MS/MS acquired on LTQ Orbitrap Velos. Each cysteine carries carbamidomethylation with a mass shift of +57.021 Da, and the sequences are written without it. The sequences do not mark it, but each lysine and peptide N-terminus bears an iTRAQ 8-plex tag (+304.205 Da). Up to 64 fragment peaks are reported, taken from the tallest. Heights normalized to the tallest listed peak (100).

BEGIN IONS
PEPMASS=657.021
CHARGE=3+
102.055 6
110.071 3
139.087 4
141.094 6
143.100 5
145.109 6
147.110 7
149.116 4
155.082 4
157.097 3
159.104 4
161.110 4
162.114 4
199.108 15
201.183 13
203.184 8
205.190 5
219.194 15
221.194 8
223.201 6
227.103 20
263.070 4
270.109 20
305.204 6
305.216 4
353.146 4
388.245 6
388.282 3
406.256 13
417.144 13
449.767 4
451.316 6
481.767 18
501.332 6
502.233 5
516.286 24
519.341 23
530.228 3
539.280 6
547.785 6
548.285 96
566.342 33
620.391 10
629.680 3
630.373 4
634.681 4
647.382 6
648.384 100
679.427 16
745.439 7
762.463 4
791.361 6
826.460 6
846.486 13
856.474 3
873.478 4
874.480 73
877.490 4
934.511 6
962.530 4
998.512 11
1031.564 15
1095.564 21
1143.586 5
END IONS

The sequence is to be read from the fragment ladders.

Neutral precursor mass: 1968.041 Da, from m/z 657.021 at charge 3+.

y series, read from the C-terminus, starting from water plus a proton (19.018):
y2 566.342: +547.324 = a gap consistent with D + K(+304.21)
y3 679.427: +113.085 = L/I
y4 826.460: +147.033 = M(+15.99)
y6 998.512: +172.052 = a gap consistent with D + G
y7 1095.564: +97.052 = P
Gap between the last y ion and the whole peptide (MH+): 873.48 = an open gap

b ions in order from the N-terminus, measured from a proton (1.007):
b1 406.256: +405.249 = T with the terminal +304.21
b2 519.341: +113.085 = L/I
b3 648.384: +129.043 = E
b4 745.439: +97.055 = P
b5 874.480: +129.041 = E
b(n) 1143.586: +269.106 = an open gap

So far the sequence reads TLEPEP[172.052 Da]M(+15.99)L[547.324 Da], with masses in place of the unread parts. Any L could be I.

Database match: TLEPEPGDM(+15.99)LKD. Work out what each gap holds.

GD accounts for the 172.052 gap (calc. 172.048).
K(+304.21)D accounts for the 547.324 gap (calc. 547.327).
Calculated mass 1968.034 Da; observed 1968.041 Da.

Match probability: 99%
Fragment ions: 102.055 imm E, 155.082 internal PG, 199.108 internal EP-CO, 227.103 internal EP, 263.070 internal DM(+15.99), 270.109 internal PGD, 305.216 whole tag, 406.256 b(1), 417.144 internal PGDM(+15.99), 501.332 b(2)-H2O, 516.286 y(7)-CH4SO++, 519.341 b(2), 530.228 internal PGDM(+15.99)L, 539.280 y(7)-H2O++, 548.285 y(7)++, 566.342 y(2), 620.391 a(3), 630.373 b(3)-H2O, 648.384 b(3), 679.427 y(3), 745.439 b(4), 762.463 y(4)-CH4SO, 826.460 y(4), 846.486 a(5), 856.474 b(5)-H2O, 874.480 b(5), 877.490 y(5)-CH4SO, 934.511 y(6)-CH4SO, 962.530 internal PGDM(+15.99)LK, 998.512 y(6), 1031.564 y(7)-CH4SO, 1095.564 y(7), 1143.586 b(8)